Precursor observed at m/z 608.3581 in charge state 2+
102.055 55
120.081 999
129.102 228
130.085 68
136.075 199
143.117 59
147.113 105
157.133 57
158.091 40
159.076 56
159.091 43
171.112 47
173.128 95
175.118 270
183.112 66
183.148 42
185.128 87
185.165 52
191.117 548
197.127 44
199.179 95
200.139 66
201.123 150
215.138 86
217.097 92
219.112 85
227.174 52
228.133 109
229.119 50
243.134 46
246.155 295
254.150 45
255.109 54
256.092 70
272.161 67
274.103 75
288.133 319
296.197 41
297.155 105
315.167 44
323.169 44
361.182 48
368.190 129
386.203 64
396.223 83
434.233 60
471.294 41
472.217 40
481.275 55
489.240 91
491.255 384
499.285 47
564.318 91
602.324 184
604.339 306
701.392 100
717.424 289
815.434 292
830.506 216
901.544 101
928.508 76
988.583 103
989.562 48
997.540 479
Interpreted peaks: 491.26 y5, 604.34 y6, 717.42 y7, 175.12 y1, 830.51 y8, 368.19 b5-H2O, 228.13 b3, 297.16 b4-H2O, 988.58 y10, 901.54 y9, 272.16 int(LSA), 200.14 a3, 386.20 b5, 434.23 y4, 481.28 b6-H2O, 499.29 b6, 254.15 int(LSA-H2O), 315.17 b4, 471.29 a6, 158.09 y1-NH3
Candidate: GGLSALLLGSATR 99%
Chemical formula: C52H94N16O17 | Theoretical neutral mass: 1214.6983 Da | Error: +2.8 ppm | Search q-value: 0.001 | Order not fixed by the main ion series: G1-L3, S10-T12

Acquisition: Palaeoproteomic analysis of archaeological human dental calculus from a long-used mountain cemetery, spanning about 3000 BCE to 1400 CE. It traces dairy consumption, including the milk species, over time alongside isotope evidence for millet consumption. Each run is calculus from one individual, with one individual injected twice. Sample conditions: organism: Homo sapiens; material: dental calculus; extract: EDTA demineralization, FASP tryptic digest. Enzymatic digestion was performed using trypsin. For these measurements the instrument was Q Exactive HF.